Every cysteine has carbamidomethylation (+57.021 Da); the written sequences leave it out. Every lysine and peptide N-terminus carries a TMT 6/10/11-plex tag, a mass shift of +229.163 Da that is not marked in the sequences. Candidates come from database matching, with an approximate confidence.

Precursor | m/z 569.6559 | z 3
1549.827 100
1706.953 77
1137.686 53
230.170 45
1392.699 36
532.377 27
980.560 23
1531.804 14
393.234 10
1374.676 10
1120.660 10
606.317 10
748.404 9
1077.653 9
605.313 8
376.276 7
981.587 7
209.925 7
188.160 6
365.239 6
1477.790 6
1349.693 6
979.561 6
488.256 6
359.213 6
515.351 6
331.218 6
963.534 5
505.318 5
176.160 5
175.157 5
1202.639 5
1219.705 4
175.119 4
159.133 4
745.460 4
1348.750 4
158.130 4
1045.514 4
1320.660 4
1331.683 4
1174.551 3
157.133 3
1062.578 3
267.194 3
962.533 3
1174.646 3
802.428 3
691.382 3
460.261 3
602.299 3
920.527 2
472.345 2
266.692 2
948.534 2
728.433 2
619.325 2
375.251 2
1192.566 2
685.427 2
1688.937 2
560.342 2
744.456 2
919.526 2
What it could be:
  EENKGGEEK (0.90)
Molecular formula: C64[13C]12H126N15[15N]3O25; Monoisotopic mass: 1705.9455 Da; Explained intensity: 30%; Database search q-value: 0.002; Precursor neutral mass: 1705.946 Da
Fragment ions: [(230.170, "whole tag"), (331.218, "a1"), (359.213, "b1"), (376.276, "y1"), (460.261, "a2"), (488.256, "b2"), (505.318, "y2"), (602.299, "b3"), (691.382, "y4"), (748.404, "y5"), (1174.646, "a7"), (1202.639, "b7"), (1219.705, "y7"), (1331.683, "b8"), (1348.750, "y8"), (1706.953, "parent")]

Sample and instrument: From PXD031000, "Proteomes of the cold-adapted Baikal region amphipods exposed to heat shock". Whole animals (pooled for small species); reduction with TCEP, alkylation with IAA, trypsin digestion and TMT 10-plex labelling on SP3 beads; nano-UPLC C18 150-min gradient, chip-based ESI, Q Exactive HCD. Proteins were subjected to digestion with trypsin. Source instrument: Q Exactive. The software merged each recognised isotope cluster into one peak at charge 1.